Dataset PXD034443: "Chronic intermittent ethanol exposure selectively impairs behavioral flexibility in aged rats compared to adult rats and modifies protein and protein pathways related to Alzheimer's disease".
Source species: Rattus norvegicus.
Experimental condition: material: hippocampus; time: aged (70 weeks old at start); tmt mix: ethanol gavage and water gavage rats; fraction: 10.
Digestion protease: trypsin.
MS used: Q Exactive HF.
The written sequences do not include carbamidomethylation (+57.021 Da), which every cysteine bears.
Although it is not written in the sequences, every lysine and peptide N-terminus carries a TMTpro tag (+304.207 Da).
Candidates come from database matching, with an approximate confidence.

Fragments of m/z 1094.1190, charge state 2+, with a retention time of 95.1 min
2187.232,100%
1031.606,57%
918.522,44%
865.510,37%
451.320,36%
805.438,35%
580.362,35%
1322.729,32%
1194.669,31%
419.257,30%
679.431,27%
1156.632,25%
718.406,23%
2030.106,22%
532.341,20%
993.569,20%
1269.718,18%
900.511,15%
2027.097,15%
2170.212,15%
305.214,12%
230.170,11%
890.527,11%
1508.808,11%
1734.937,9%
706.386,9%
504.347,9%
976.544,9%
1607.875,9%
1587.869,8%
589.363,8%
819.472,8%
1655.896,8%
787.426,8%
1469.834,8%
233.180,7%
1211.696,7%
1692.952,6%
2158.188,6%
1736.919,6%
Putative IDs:
  NIGESILYQWVEK: 99%
Modifications: only the fixed ones
Molecular formula: C89[13C]14H161N19[15N]4O28
Intensity explained: 85%
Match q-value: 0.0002
Source protein: Protein IMPACT (Impact, Q5GFD9)
Protein positions: 96-108
Measured neutral mass: 2186.223 Da
Interpreted peaks: prec (2187.232), b7 (1031.606), b6 (918.522), y4 (865.510), y1 (451.320), b5 (805.438), y2 (580.362), b9 (1322.729), b8 (1194.669), b1 (419.257), y3 (679.431), y6 (1156.632), b4 (718.406), b2 (532.341), y5 (993.569), y7 (1269.718), b6-H2O (900.511), cleaved tag (305.214), a6 (890.527), b10 (1508.808), a2 (504.347), y5-NH3 (976.544), b11 (1607.875), b3 (589.363), y11 (1655.896), b5-H2O (787.426), y9 (1469.834), b12 (1736.919)